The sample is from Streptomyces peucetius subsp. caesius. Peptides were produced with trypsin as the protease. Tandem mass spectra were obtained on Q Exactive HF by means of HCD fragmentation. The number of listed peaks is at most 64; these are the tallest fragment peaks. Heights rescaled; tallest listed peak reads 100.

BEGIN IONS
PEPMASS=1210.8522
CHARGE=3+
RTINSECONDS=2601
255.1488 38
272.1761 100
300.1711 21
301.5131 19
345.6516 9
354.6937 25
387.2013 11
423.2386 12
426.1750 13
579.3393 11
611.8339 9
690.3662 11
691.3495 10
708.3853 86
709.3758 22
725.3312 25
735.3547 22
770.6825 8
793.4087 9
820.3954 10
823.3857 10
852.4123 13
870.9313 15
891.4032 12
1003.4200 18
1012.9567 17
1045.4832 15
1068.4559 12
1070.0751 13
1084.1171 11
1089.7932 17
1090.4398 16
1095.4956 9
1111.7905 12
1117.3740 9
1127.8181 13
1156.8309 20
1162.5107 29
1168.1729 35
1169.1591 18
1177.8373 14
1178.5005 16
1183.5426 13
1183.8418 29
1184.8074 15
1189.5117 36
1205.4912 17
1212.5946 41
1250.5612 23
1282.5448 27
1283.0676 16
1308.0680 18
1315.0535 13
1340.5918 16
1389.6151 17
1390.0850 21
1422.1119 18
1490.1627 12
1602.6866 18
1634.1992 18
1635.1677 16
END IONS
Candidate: WISSNHYDC(cam)SYEM(ox)HTGLAEM(ox)YVTDERFTR 90%
Mods: carbamidomethylation on C9, oxidation on M13 and oxidation on M20
Molecular formula: C156H224N42O53S3
Theoretical neutral mass: 3629.5286 Da
Error: +1.7 ppm
Backbone bonds with an ion: 8 of 28
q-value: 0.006
Observed mass: 3629.535 Da
Ion assignments: 272.1761 a(2), 300.1711 b(2), 354.6937 y(5)(2+), 387.2013 b(3), 423.2386 y(3), 426.1750 internal SSNH, 579.3393 y(4), 690.3662 y(5)-H2O, 691.3495 y(5)-NH3, 708.3853 y(5), 725.3312 b(6), 852.4123 y(14)(2+), 1003.4200 b(8), 1189.5117 parent-CH4SO(3+)